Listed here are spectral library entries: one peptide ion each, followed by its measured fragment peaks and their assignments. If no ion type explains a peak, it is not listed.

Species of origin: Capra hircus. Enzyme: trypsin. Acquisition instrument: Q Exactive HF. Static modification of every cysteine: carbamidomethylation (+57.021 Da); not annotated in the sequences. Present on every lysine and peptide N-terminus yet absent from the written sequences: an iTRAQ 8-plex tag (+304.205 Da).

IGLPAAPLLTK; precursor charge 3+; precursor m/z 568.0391
mz:141.103 int:129 int PA-CO;
mz:169.097 int:338 int PA;
mz:183.149 int:417 int LP-CO;
mz:211.144 int:353 int LP;
mz:240.134 int:81 int PAA;
mz:305.209 int:193 cleaved tag;
mz:324.224 int:63 y3-H2O 2+;
mz:390.299 int:74 a1;
mz:418.295 int:291 b1;
mz:451.315 int:376 y1;
mz:475.315 int:759 b2;
mz:552.362 int:513 y2;
mz:560.403 int:242 a3;
mz:588.398 int:999 b3;
mz:647.436 int:75 y3-H2O;
mz:665.447 int:328 y3;
mz:685.453 int:43 b4;
mz:756.491 int:364 b5;
mz:827.522 int:376 b6;
mz:875.584 int:109 y5
Posterior probability: 0.99

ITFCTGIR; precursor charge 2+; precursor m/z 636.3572
mz:112.087 int:95 immonium R-NH3;
mz:133.043 int:224 immonium C(cam);
mz:158.092 int:205 y1-NH3;
mz:175.119 int:720 y1;
mz:271.179 int:82 y2-NH3;
mz:319.107 int:107 int CTG;
mz:328.198 int:110 y3-NH3;
mz:345.224 int:169 y3;
mz:390.298 int:102 a1;
mz:409.153 int:60 int TFC;
mz:418.293 int:453 b1;
mz:429.246 int:147 y4-NH3;
mz:446.274 int:203 y4;
mz:501.330 int:115 b2-H2O;
mz:519.341 int:118 b2;
mz:589.279 int:119 y5-NH3;
mz:606.303 int:284 y5;
mz:648.394 int:56 b3-H2O;
mz:666.413 int:105 b3;
mz:753.371 int:458 y6;
mz:826.435 int:64 b4;
mz:854.419 int:999 y7;
mz:984.516 int:80 b6
Posterior probability: 0.99

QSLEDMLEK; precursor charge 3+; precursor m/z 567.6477
mz:101.071 int:98 immonium Q;
mz:102.055 int:377 immonium E;
mz:104.053 int:507 immonium M;
mz:305.210 int:240 cleaved tag;
mz:433.269 int:479 b1;
mz:451.314 int:586 y1;
mz:502.291 int:292 b2-H2O;
mz:503.273 int:76 b2-NH3;
mz:520.295 int:372 b2;
mz:562.347 int:125 y2-H2O;
mz:580.350 int:416 y2;
mz:693.440 int:132 y3;
mz:734.426 int:91 a4;
mz:762.431 int:157 b4;
mz:877.455 int:999 b5;
mz:1008.493 int:198 b6
Posterior probability: 0.99

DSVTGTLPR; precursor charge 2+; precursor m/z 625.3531
mz:112.087 int:153 immonium R-NH3;
mz:158.092 int:122 y1-NH3;
mz:175.119 int:374 y1;
mz:242.114 int:76 int TGT-H2O;
mz:255.145 int:762 y2-NH3;
mz:260.124 int:76 int TGT;
mz:272.172 int:355 y2;
mz:368.231 int:98 y3-NH3;
mz:385.256 int:61 y3;
mz:420.236 int:590 b1;
mz:479.274 int:75 a2;
mz:489.264 int:91 b2-H2O;
mz:507.270 int:276 b2;
mz:543.327 int:166 y5;
mz:578.344 int:84 a3;
mz:588.327 int:74 b3-H2O;
mz:606.334 int:221 b3;
mz:616.347 int:56 parent-H2O 2+;
mz:644.373 int:240 y6;
mz:743.441 int:122 y7;
mz:764.404 int:151 b5;
mz:812.460 int:72 y8-H2O;
mz:830.473 int:999 y8;
mz:837.457 int:78 a6;
mz:847.446 int:249 b6-H2O;
mz:865.454 int:217 b6
Posterior probability: 0.99

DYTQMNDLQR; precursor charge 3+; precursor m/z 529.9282
mz:101.071 int:229 immonium Q;
mz:104.053 int:183 immonium M;
mz:112.087 int:28 immonium R-NH3;
mz:136.076 int:598 immonium Y;
mz:158.092 int:41 y1-NH3;
mz:175.119 int:309 y1;
mz:230.078 int:88 int ND;
mz:242.150 int:27 int LQ;
mz:286.151 int:101 y2-NH3;
mz:303.178 int:99 y2;
mz:305.210 int:37 cleaved tag;
mz:343.162 int:33 int NDL;
mz:361.117 int:57 int MND;
mz:399.235 int:30 y3-NH3;
mz:416.261 int:250 y3;
mz:420.235 int:999 b1;
mz:514.260 int:27 y4-NH3;
mz:555.303 int:151 a2;
mz:583.298 int:206 b2;
mz:628.305 int:77 y5-NH3;
mz:645.331 int:210 y5;
mz:666.336 int:133 b3-H2O;
mz:684.349 int:49 b3;
mz:759.353 int:31 y6-NH3;
mz:776.369 int:172 y6;
mz:794.394 int:35 b4-H2O;
mz:812.404 int:56 b4;
mz:887.403 int:82 y7-NH3;
mz:904.421 int:48 y7
Posterior probability: 0.99

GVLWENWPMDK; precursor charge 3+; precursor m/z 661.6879
mz:102.056 int:83 immonium E;
mz:159.092 int:999 immonium W;
mz:362.229 int:198 b1;
mz:433.305 int:179 a2;
mz:451.315 int:212 y1;
mz:461.298 int:339 b2;
mz:566.339 int:168 y2;
mz:574.383 int:351 b3;
mz:697.387 int:80 y3;
mz:760.458 int:87 b4;
mz:794.436 int:188 y4;
mz:889.498 int:90 b5;
mz:1003.544 int:102 b6
Posterior probability: 0.99